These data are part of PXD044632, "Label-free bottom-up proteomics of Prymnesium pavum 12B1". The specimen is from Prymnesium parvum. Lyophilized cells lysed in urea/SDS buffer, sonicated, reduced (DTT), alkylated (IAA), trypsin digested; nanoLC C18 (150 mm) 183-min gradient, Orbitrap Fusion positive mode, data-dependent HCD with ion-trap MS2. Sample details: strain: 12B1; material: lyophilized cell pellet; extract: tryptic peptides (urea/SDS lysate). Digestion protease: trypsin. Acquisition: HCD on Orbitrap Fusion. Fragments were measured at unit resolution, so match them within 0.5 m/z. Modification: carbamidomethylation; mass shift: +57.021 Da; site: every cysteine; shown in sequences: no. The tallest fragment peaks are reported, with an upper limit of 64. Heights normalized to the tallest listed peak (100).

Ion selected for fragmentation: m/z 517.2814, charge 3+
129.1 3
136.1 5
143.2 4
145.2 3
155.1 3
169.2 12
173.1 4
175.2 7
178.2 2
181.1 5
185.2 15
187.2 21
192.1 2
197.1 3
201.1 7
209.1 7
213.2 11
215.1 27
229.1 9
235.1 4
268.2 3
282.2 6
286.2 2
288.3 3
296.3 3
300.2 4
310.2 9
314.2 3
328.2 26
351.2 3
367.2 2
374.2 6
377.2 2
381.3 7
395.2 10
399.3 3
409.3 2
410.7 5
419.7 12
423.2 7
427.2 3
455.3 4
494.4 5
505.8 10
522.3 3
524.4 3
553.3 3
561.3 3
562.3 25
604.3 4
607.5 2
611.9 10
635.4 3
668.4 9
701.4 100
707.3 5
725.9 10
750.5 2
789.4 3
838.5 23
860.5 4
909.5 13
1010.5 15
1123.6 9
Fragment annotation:
  175.2 y1 +R
  374.2 y3 +AQ
  604.3 y5 +TE
  701.4 y6 +P
  838.5 y7 +H
  419.7 y7 2+
  909.5 y8 +A
  455.3 y8 2+
  1010.5 y9 +T
  505.8 y9 2+
  1123.6 y10 +L
  562.3 y10 2+
  611.9 y11 2+ +V
  668.4 y12 2+ +L
  725.9 y13 2+ +D
  215.1 b2 +VD
  328.2 b3 +L
  427.2 b4 +V
  524.4 b10 2+
  286.2 y2-NH3
  197.1 b2-H2O
  310.2 b3-H2O
  409.3 b4-H2O
  187.2 a2
  300.2 a3
  399.3 a4
Peptide matches:
1. VDLVLTAHPTEAQR (0.99)
Modified residues: none
Chemical formula: C67H112N20O22
Calculated monoisotopic mass: 1548.8260 Da
Precursor error: -2.3 ppm
Intensity explained: 66%
Bonds covered: 12 of 13
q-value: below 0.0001
Protein's organism: Prymnesium parvum
Stretches of unproven order: A12-Q13